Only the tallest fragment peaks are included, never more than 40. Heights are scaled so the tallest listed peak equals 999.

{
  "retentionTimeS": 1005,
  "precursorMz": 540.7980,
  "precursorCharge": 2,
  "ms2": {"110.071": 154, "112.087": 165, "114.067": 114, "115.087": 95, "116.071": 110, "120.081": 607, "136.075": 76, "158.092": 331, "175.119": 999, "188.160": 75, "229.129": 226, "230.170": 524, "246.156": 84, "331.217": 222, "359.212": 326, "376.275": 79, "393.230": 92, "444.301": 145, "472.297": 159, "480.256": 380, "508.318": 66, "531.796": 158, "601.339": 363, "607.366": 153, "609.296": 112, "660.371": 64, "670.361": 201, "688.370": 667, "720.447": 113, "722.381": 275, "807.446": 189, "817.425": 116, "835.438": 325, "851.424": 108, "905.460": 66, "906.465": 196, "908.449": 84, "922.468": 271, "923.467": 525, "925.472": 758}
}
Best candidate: [TMT6plex]-EIESFAR
ID confidence: almost certain, 99%
Mods: a TMT 6/10/11-plex tag on the N-terminus; Elemental formula: C45[13C]4H78N11[15N]O15; Calculated mass: 1079.5814 Da; Explained intensity: 68%; Cleavages seen: 6 of 6; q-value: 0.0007; Source protein: Glutathione peroxidase (GPX7, A0A8V1A541); Protein positions: 173-179; Protein's organism: Gallus gallus; Precursor neutral mass: 1079.581 Da; Order not shown by the fragments: none
Ion assignments: [(112.087, "immonium R-NH3"), (120.081, "immonium F"), (158.092, "y1-NH3"), (175.119, "y1"), (229.129, "y2-NH3"), (230.170, "intact tag"), (246.156, "y2"), (331.217, "a1"), (359.212, "b1"), (444.301, "a2"), (472.297, "b2"), (480.256, "y4"), (531.796, "parent-H2O++"), (601.339, "b3"), (609.296, "y5"), (660.371, "a4"), (670.361, "b4-H2O"), (688.370, "b4"), (722.381, "y6"), (807.446, "a5"), (817.425, "b5-H2O"), (835.438, "b5")]

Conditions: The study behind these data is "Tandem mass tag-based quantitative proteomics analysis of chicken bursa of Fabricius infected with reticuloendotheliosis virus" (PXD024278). Sample from Gallus gallus. Experimental condition: strain: specific-pathogen-free chicken; material: bursa of Fabricius; fraction: 5. Digestion of the proteins employed trypsin. The fragmentation method was HCD, and the measurements were made on Q Exactive Plus.